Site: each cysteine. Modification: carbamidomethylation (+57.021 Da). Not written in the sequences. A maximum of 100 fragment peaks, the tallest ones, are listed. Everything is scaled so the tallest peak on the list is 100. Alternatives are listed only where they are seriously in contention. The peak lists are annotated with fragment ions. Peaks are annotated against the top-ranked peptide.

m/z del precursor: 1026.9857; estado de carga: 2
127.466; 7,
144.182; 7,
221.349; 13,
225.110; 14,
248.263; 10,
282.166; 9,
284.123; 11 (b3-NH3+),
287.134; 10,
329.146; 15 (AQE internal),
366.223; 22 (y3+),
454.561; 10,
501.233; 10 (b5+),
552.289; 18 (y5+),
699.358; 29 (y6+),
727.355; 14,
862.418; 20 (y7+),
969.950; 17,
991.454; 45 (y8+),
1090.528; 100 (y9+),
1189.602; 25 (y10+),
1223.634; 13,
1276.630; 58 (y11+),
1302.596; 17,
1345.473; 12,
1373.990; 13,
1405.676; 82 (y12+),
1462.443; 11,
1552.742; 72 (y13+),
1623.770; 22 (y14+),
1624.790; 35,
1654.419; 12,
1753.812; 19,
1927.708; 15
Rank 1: TAQEAFESVVEYFGENPK(+8.01)
How sure: 99%
PTMs: a heavy SILAC label on K18
Calculated monoisotopic mass: 2051.9568 Da
Matched intensity: 67%
Bonds covered: 11 of 17
Source protein: Formin-like protein 1 (FMNL1, O95466)

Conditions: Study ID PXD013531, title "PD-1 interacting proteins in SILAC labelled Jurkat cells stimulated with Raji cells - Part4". Taxon: Homo sapiens. The sample: strain: Jurkat T cells with heavy-labelled Raji B cells; material: PD-1-OST affinity-purified complexes from cell lysate; extract: Strep-Tactin affinity purification. Digestion of the proteins employed trypsin. Data were collected on Orbitrap Fusion Lumos. Peaks come from MaxQuant's processed lists, in which most multiply charged fragments are given as 1+.